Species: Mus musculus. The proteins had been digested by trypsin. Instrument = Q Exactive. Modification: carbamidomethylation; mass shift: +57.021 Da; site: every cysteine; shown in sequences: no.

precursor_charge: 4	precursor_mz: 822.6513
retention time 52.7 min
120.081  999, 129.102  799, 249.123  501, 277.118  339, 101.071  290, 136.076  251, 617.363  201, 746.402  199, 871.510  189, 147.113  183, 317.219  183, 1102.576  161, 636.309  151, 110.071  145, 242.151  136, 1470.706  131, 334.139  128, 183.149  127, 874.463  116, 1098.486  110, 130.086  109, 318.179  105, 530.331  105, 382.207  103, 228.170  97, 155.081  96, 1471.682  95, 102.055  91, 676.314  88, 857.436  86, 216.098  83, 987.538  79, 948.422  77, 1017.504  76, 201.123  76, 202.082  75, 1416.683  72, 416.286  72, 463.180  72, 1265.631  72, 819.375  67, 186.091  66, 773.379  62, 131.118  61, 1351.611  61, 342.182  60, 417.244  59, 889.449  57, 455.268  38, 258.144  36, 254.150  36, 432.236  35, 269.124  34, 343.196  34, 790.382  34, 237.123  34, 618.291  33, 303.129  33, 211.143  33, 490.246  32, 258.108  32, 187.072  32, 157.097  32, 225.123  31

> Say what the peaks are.
147.113,y1
317.219,y3
416.286,y4
530.331,y5
617.363,y6
746.402,y7
874.463,y8
987.538,y9
1102.576,y10
1265.631,y11
277.118,b2
334.139,b3
463.180,b4
1098.486,b10
1351.611,b13
676.314,b13^2
129.102,y1-H2O
130.086,y1-NH3
857.436,y8-NH3
249.123,a2
155.081,internal PG
157.097,internal GV
187.072,internal EG
202.082,internal SN
216.098,internal QS
242.151,internal QL
254.150,internal PGV
258.108,internal QE
303.129,internal SNT
382.207,internal QPGV
636.309,internal PATHTQ
101.071,Q immonium
102.055,E immonium
110.071,H immonium
120.081,F immonium
136.076,Y immonium

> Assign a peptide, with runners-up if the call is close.
FEGEPATHTQPGVQLQSNTYDLQESNVGLK
ID confidence: confident, 99%
Alternative assignments: none

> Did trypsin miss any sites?
Count: 0.

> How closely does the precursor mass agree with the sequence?
The m/z should be 822.6508 in theory, so the error is +0.6 ppm.